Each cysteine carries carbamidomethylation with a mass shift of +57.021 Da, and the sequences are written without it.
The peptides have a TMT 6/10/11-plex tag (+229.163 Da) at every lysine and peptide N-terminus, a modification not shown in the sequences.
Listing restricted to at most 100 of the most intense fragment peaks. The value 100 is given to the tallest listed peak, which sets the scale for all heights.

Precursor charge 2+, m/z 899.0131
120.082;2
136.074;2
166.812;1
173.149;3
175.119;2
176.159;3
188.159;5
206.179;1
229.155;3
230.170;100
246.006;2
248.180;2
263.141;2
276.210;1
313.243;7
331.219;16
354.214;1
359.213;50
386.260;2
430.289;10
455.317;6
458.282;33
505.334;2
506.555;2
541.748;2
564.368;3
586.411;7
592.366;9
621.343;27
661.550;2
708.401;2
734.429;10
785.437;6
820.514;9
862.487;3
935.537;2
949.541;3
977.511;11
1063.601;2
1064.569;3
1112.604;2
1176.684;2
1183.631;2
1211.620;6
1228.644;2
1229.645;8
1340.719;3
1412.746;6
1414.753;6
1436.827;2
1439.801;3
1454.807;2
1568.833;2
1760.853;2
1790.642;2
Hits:
* EVYLQDSFKPL - high, 99%
Formula: C79[13C]8H135N15[15N]2O23
Error: -0.5 ppm
Share of listed intensity explained: 77%
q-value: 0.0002
Peptide ends: one end was not made by the enzyme
Order taken from the database: S7-F8, P10-L11
Matched peaks: F immonium = 120.082 | Y immonium = 136.074 | y2 = 229.155 | intact tag = 230.170 | internal VY = 263.141 | a1 = 331.219 | b1 = 359.213 | a2 = 430.289 | internal KP = 455.317 | b2 = 458.282 | internal FK = 505.334 | y3 = 586.411 | internal SFK = 592.366 | b3 = 621.343 | b4 = 734.429 | y5 = 820.514 | b5 = 862.487 | y6 = 935.537 | b6 = 977.511 | y7 = 1063.601 | y8 = 1176.684 | b8 = 1211.620

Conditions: The biological material was derived from Homo sapiens. Sample details: material: lysate mix of HEK293, K-562, HepG2 cells and placenta; method: kinobeads pull-down, TMT labelled. Enzyme used for proteolysis: trypsin.